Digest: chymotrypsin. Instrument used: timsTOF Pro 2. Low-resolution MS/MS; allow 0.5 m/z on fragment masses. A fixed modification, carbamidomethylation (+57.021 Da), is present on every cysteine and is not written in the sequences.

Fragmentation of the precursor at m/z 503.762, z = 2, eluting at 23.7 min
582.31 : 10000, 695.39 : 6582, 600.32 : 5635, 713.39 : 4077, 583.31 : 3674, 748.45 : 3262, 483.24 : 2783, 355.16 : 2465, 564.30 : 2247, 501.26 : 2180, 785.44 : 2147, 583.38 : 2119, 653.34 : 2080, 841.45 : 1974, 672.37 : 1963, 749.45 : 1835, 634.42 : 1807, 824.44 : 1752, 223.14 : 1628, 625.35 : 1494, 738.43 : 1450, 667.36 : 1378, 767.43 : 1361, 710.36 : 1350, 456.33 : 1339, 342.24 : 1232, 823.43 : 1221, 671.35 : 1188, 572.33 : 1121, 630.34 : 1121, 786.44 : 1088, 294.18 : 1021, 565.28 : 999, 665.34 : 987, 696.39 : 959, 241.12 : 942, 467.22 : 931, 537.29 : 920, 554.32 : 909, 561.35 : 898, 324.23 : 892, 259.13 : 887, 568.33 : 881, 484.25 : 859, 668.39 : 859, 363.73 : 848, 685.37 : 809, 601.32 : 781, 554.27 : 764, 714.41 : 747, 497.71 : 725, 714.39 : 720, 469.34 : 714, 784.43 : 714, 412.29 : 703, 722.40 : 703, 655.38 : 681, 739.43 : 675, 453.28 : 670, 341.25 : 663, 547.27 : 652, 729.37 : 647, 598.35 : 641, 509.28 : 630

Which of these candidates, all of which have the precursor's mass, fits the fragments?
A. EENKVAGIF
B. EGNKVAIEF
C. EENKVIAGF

Option C.

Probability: 99%
Explained peaks: 223.14 (y2), 241.12 (b2-18), 259.13 (b2), 294.18 (y3), 355.16 (b3-18), 483.24 (b4-18), 501.26 (b4), 582.31 (b5-18), 583.31 (b5-18 M+1), 600.32 (b5), 601.32 (b5 M+1), 634.42 (y6), 695.39 (b6-18), 713.39 (b6), 714.39 (b6 M+1), 748.45 (y7), 749.45 (y7 M+1), 767.43 (b7-17), 784.43 (b7), 823.43 (b8-18), 824.44 (b8-17), 841.45 (b8)